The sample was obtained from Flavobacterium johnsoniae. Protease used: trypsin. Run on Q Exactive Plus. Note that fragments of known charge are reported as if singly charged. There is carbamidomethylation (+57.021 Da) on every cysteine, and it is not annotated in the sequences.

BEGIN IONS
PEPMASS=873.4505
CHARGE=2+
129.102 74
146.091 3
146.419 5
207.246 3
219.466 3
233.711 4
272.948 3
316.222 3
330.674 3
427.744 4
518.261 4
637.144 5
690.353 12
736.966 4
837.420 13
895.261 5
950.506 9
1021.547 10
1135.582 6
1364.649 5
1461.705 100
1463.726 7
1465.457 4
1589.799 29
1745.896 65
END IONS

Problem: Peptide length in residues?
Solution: It contains 17 residues.

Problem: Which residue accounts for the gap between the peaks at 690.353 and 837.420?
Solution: The gap amounts to 147.067; the matching residue is phenylalanine (F) at residue mass 147.068.

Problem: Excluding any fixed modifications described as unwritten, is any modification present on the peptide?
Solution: No reportable modification.

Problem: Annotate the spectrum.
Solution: 129.10 [a(2)+]; 518.26 [y(5)+]; 690.35 [y(7)+]; 837.42 [y(8)+]; 950.51 [y(9)+]; 1021.55 [y(10)+]; 1135.58 [y(11)+]; 1364.65 [y(13)+]; 1461.71 [y(14)+]; 1589.80 [y(15)+]; 1745.90 [precursor+]

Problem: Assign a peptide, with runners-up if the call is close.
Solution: GVKPNDNALFTAAQGSR
Reliability: 0.99
Also possible: none

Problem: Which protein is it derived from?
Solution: Ankyrin (Fjoh_4067, A5FCJ6), residues 217 to 233.

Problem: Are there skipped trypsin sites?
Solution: None present.

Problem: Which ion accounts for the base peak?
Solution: The ion y(14)+ accounts for m/z 1461.705: the last 14 residues (PNDNALFTAAQGSR), charge 1+.